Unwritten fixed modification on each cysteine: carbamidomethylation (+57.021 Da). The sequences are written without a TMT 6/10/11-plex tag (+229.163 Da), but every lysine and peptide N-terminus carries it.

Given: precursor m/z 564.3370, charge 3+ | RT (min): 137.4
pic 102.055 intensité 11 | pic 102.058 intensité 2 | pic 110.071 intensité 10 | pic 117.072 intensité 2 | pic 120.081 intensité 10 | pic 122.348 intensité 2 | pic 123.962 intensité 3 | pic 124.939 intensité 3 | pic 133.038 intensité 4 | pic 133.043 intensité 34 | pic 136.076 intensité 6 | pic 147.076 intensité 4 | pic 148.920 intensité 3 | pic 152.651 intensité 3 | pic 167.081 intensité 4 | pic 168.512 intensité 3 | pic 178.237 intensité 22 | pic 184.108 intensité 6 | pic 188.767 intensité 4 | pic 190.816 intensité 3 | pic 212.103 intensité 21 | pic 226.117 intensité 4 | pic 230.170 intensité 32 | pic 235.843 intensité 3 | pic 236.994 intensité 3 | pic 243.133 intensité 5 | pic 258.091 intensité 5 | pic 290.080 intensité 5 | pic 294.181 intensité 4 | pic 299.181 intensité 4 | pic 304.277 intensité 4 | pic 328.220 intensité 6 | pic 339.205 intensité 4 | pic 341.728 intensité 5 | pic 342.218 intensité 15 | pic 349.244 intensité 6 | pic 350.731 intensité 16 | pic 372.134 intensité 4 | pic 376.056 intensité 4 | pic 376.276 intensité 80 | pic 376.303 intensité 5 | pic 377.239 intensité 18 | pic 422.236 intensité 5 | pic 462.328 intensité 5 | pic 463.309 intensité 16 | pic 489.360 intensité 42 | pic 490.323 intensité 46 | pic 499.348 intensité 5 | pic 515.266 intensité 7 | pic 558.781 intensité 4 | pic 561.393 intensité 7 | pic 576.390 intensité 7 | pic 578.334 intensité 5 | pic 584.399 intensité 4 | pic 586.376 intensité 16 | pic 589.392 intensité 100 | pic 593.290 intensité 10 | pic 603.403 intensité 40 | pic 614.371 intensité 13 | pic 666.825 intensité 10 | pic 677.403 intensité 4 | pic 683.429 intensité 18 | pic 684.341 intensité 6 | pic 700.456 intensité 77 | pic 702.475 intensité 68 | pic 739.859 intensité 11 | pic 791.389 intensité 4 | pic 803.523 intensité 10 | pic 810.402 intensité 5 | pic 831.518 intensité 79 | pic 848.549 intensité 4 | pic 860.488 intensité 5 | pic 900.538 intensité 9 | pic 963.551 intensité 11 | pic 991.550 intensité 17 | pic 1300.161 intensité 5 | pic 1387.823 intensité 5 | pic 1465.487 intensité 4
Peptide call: FLVLECPNLK, probability 99%
Formula: C73[13C]8H133N15[15N]2O19S
Theoretical neutral mass: 1689.9893 Da
Precursor mass error: -0.1 ppm
Bond coverage: 9 of 9
Species: Felis catus
Precursor neutral mass: 1689.989 Da
Peaks accounted for: {"y1": 376.276, "y2": 489.360, "y3": 603.403, "y4": 700.456, "y4++": 350.731, "y5": 860.488, "b1": 377.239, "b2": 490.323, "b3": 589.392, "b4": 702.475, "b5": 831.518, "b6": 991.550, "y3-NH3": 586.376, "y4-NH3": 683.429, "y4-NH3++": 342.218, "y5-NH3++": 422.236, "a1": 349.244, "a2": 462.328, "a3": 561.393, "a5": 803.523, "a6": 963.551, "int(PN-CO)": 184.108, "int(PN)": 212.103, "int(LE)": 243.133, "int(CP)": 258.091, "int(EC)": 290.080, "int(CPN)": 372.134, "immonium E": 102.055, "immonium F": 120.081, "immonium C(cam)": 133.043, "intact tag": 230.170}

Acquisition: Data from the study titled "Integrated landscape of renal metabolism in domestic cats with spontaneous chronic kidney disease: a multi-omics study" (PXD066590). The sample was sourced from Felis catus. Conditions of this sample: material: kidney medulla. Proteins were digested with trypsin. The mass spectrometer was Orbitrap Fusion Lumos.